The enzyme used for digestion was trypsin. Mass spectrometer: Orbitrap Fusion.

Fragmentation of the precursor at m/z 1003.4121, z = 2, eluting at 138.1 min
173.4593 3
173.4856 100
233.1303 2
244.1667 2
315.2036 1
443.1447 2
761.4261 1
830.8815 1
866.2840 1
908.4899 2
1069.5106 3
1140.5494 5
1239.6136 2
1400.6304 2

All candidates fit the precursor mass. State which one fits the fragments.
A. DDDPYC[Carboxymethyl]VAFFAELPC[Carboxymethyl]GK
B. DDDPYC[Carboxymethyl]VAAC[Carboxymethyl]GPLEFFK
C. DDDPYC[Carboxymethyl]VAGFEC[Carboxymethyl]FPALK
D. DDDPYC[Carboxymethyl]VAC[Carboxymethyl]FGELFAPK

Choice D (DDDPYC[Carboxymethyl]VAC[Carboxymethyl]FGELFAPK). The b and y ions that match come to 7 for A, 7 for B, 7 for C and 11 for D.

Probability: 99%
Identified fragments:
y2	244.1667
y3	315.2036
y7	761.4261
y8	908.4899
y9	1069.5106
y10	1140.5494
y11	1239.6136
y12	1400.6304
y14++	830.8815
b4	443.1447
b7	866.2840